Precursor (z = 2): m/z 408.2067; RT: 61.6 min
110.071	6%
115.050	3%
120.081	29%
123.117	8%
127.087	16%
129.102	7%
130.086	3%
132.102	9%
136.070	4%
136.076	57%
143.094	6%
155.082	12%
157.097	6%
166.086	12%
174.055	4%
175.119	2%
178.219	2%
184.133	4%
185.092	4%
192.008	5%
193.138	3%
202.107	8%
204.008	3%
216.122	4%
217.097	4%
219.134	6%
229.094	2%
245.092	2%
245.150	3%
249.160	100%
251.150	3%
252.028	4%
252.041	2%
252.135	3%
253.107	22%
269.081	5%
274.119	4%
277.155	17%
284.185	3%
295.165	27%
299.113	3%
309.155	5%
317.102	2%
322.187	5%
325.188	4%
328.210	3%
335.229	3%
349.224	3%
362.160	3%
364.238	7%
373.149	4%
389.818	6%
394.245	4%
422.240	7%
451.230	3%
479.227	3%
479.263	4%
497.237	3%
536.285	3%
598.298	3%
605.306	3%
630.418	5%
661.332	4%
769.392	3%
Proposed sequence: GPPGLGGNF
Confidence: 99%
PTMs: none
Explained intensity: 19%
Cleavages seen: 7 of 8
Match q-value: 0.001
Order not shown by the fragments: G1-P2
Fragment assignments:
166.086	y1+
661.332	y7+
155.082	b2+
252.135	b3+
309.155	b4+
422.240	b5+
479.263	b6+
536.285	b7+
127.087	a2+
394.245	a5+
120.081	Imm-F

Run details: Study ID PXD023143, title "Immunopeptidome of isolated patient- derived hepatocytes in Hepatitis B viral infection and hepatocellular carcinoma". Biological source: Homo sapiens. Sample details: extract: HLA-I bound peptides (immunoprecipitation). Measurement was carried out with no protease digestion. Which instrument and fragmentation? Orbitrap Fusion Lumos and HCD.